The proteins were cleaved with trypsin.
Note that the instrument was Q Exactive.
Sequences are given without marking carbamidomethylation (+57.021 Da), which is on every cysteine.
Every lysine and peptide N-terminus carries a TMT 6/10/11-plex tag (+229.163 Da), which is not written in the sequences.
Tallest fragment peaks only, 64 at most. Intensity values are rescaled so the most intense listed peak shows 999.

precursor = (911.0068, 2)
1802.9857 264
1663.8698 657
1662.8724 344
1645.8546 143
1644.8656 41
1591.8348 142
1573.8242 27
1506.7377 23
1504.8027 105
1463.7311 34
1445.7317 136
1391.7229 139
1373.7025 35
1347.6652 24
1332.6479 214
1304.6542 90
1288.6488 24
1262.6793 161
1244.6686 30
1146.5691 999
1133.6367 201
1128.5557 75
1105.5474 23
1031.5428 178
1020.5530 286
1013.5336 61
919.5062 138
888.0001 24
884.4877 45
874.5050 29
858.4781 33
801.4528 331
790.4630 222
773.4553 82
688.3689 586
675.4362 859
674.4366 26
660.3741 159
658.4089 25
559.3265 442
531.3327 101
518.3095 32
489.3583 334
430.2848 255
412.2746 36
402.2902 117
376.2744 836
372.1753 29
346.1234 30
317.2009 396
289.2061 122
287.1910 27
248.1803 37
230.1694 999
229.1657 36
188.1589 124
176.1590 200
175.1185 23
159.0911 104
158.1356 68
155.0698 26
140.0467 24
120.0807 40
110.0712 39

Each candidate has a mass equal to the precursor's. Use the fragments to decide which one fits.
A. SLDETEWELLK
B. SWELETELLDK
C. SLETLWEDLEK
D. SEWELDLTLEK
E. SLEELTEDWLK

Selected: E, SLEELTEDWLK.

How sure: 99%
Fragment matches: 376.2744 y1, 489.3583 y2, 675.4362 y3, 790.4630 y4, 919.5062 y5, 1020.5530 y6, 1133.6367 y7, 1262.6793 y8, 1391.7229 y9, 1504.8027 y10, 317.2009 b1, 430.2848 b2, 559.3265 b3, 688.3689 b4, 801.4528 b5, 1031.5428 b7, 1146.5691 b8, 1332.6479 b9, 1445.7317 b10, 658.4089 y3-NH3, 1244.6686 y8-H2O, 1373.7025 y9-H2O, 412.2746 b2-H2O, 884.4877 b6-H2O, 1013.5336 b7-H2O, 1128.5557 b8-H2O, 289.2061 a1, 402.2902 a2, 531.3327 a3, 660.3741 a4, 773.4553 a5, 1304.6542 a9, 346.1234 TED internal, 372.1753 LEE internal, 159.0911 imm. W, 230.1694 cleaved tag